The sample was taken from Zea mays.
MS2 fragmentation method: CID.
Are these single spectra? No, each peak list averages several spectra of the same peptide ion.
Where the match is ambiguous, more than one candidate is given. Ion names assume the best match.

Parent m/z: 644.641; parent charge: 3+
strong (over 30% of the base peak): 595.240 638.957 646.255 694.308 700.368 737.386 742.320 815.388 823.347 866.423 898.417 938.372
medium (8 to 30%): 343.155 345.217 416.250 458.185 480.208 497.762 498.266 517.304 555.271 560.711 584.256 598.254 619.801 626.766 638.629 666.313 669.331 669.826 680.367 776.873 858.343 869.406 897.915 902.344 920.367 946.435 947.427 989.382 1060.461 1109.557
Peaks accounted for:
- y7, 737.386
- y8, 866.423
- b6, 595.240
- b9, 938.372
- b8, 823.347
- b7, 694.308
- y17^2+ isotope, 898.417
- parent-NH3^3+, 638.957
- y6, 680.367
- y10^2+, 555.271
- parent-H2O^3+, 638.629
- b11^2+, 598.254
- y5, 517.304
- y12^2+ isotope, 669.826
- y9^2+ isotope, 498.266
- y17^2+, 897.915
- y16^2+, 869.406
- a7, 666.313
- y9^2+, 497.762
- b9-H2O, 920.367
- internal GADV, 343.155
- b12^2+, 626.766
- y10, 1109.557
- y12^2+, 669.331
- y3, 345.217
- y4, 416.250
- b5, 480.208
- y11^2+, 619.801
Best hit: HGADVDVEDKEGYTALGR
Probability correct: 99%
Formula: C81H126N24O31; Backbone bonds with an ion: 13 of 17; Residues whose order the peaks leave open: A3-V5, L16-R18